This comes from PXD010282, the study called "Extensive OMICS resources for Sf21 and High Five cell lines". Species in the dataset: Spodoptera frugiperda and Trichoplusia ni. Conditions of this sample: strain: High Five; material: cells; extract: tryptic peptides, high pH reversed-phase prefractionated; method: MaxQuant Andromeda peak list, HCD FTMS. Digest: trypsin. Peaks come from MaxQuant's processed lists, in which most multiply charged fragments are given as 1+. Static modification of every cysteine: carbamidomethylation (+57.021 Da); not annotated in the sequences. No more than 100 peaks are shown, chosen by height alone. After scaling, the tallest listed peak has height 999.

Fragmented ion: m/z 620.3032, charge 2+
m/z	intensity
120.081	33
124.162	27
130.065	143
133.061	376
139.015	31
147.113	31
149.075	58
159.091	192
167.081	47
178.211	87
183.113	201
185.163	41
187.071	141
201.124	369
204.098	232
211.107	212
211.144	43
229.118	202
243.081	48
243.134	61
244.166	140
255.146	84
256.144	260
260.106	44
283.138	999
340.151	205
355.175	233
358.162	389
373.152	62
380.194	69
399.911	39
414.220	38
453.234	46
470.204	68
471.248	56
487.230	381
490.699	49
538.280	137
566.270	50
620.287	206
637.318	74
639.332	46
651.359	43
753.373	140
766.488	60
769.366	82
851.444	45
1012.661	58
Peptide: EVELPANPWAN (0.99)
Mods: none
Calculated monoisotopic mass: 1238.5932 Da
Backbone bonds with an ion: 7 of 10
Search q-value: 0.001
Neutral mass: 1238.592 Da
Specificity: one end was not made by the enzyme
Peak annotations:
mz,ion
133.061,y1
204.098,y2
487.230,y4
769.366,y7
229.118,b2
358.162,b3
471.248,b4
639.332,b6
753.373,b7
187.071,y2-NH3
373.152,y3-NH3
470.204,y4-NH3
211.107,b2-H2O
340.151,b3-H2O
453.234,b4-H2O
201.124,a2
211.144,int(LP)
243.134,int(EL)
283.138,int(PAN)
355.175,int(PWA)
380.194,int(PANP)
566.270,int(PANPW)
159.091,imm. W